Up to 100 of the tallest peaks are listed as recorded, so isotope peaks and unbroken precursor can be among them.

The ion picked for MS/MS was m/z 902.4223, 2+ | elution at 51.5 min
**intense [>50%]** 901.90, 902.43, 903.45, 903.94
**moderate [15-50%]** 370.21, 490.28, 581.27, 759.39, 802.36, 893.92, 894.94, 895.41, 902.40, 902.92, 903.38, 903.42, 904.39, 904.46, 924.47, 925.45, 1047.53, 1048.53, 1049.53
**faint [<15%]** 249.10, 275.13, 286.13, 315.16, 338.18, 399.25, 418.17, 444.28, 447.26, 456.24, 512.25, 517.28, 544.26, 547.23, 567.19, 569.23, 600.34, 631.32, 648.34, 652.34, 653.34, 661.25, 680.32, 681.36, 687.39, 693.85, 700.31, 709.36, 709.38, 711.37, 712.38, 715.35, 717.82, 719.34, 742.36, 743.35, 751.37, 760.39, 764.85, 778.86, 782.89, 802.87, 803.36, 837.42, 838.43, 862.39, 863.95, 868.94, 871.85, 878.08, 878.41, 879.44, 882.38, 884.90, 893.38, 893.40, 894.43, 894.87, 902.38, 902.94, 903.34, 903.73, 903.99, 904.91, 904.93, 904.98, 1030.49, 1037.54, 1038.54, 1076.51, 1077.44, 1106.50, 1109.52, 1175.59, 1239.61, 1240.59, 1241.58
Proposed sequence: TVGC[Carbamidomethyl]FSDLSQGYQSVR
Estimated confidence: 99%
Mods: carbamidomethylation on C4 | Molecular formula: C76H118N22O27S | Theoretical neutral mass: 1802.8257 Da | Error: +2.4 ppm | Explained intensity: 15% | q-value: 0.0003 | Order not shown by the fragments: T1-V2, G3-C4, S6-D7, Y12-R16
Identified fragments: 652.34 [y5], 709.36 [y6 +G], 837.42 [y7 +Q], 924.47 [y8 +S], 1037.54 [y9 +L], 1239.61 [y11 +SD], 802.36 [y14++ +GC[Carbamidomethyl]F], 418.17 [b4], 764.85 [y13-H2O++], 547.23 [b5-H2O], 862.39 [b8-H2O], 893.40 [precursor-H2O++], 893.92 [precursor-NH3++], 653.34 [y5 isotope], 802.87 [y14++ isotope], 838.43 [y7 isotope], 1038.54 [y9 isotope]

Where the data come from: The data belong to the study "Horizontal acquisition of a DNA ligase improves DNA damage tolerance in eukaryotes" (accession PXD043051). Species of origin: Adineta vaga. Protein cleavage by trypsin. Instrument used: timsTOF Pro.